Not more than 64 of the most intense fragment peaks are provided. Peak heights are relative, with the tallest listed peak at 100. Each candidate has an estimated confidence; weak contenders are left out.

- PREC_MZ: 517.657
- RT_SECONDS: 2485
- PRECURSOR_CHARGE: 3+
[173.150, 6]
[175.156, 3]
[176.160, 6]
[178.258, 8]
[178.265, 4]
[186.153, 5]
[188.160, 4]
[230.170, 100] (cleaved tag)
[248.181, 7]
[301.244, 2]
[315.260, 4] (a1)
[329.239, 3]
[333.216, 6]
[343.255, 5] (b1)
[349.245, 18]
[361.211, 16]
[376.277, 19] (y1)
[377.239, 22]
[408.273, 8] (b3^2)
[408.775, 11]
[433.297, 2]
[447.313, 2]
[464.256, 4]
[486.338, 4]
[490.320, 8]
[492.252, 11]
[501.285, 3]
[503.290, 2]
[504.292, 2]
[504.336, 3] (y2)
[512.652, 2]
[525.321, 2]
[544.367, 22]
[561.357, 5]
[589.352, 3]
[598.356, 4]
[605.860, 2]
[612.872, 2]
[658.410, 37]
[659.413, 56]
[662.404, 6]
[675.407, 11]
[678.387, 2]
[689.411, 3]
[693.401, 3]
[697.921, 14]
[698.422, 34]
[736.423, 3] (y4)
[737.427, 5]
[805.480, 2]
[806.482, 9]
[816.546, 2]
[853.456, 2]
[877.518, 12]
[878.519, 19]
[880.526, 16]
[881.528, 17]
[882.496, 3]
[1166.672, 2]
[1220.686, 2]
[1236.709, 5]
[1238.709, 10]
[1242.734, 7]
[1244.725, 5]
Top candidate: (tmt)-LK(tmt)DTMQK(tmt)
Estimated confidence: 90%
Competing matches: none
Modifications: a TMT 6/10/11-plex tag on the N-terminus, a TMT 6/10/11-plex tag on K2 and a TMT 6/10/11-plex tag on K7; Theoretical neutral mass: 1549.9470 Da; Backbone bonds with an ion: 4 of 6; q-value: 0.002; Precursor neutral mass: 1549.949 Da; Order taken from the database: K2-D3, T4-M5

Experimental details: The sample comes from Cricetulus griseus. RIPA lysis, DTT/iodoacetamide, SP3 cleanup, on-bead trypsin digestion, TMT10plex labelling, pooling, basic reversed-phase fractionation into 24 fractions; nanoLC C18 90 min gradient, Orbitrap Fusion Lumos, data-dependent top-15 HCD MS2. Recorded for this sample: tmt channels: CHO-K1-IgG cells, CHL-YN-IgG cells, lung tissue (triplicates); fraction: 24. The digesting enzyme was trypsin. Instrument: Orbitrap Fusion Lumos (fragmentation by HCD).